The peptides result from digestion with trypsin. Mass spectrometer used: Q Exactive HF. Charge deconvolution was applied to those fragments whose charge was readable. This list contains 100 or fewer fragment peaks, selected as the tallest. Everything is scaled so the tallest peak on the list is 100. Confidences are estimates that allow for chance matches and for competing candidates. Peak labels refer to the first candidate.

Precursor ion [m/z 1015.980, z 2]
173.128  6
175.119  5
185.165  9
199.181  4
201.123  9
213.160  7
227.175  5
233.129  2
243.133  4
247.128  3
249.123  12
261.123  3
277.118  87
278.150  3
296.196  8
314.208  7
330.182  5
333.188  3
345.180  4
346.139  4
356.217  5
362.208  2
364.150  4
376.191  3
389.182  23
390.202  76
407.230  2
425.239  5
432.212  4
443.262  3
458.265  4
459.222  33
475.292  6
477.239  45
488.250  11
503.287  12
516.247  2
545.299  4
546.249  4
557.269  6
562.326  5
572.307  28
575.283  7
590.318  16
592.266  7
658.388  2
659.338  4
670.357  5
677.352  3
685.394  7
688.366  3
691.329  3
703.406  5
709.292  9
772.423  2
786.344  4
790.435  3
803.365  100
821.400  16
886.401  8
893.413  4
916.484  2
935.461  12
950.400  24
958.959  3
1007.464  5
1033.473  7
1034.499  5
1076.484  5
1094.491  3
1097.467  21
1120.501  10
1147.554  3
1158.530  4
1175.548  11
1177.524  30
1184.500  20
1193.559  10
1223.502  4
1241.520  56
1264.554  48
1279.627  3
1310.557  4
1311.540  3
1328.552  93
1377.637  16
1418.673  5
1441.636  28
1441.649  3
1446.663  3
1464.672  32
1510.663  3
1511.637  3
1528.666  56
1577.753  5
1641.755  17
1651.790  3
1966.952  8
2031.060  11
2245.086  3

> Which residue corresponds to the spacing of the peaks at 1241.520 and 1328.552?
Peak-to-peak difference 87.032; matches serine (S), residue mass 87.032.

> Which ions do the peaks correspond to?
173.128 → internal-LS-CO
175.119 → y1
199.181 → internal-IL-CO
201.123 → internal-LS
227.175 → internal-IL
243.133 → internal-EI
249.123 → a2
277.118 → b2
296.196 → internal-ILS-H2O
314.208 → internal-ILS
333.188 → y3
345.180 → internal-SLSG
356.217 → internal-EIL
362.208 → a3
390.202 → b3
475.292 → a4
477.239 → y5
503.287 → b4
562.326 → a5
572.307 → b5-H2O
590.318 → b5
592.266 → y6
685.394 → b6-H2O
703.406 → b6
772.423 → b7-H2O
786.344 → y8-NH3
790.435 → b7
803.365 → y8
886.401 → y9-CH4SO
916.484 → b9-H2O
950.400 → y9
1007.464 → prec-NH3^2
1033.473 → y10-CH4SO
1097.467 → y10
1120.501 → y11-CH4SO
1177.524 → y12-CH4SO
1184.500 → y11
1223.502 → y12-H2O
1241.520 → y12
1264.554 → y13-CH4SO
1328.552 → y13
1377.637 → y14-CH4SO
1441.636 → y14
1464.672 → y15-CH4SO
1510.663 → y15-H2O
1511.637 → y15-NH3
1528.666 → y15
1577.753 → y16-CH4SO
1641.755 → b15

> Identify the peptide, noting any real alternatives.
FEILSLSGSFM(ox)PNDSGGTR
Match probability: 99%

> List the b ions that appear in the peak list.
b2, b3, b4, b5, b6, b7 and b15.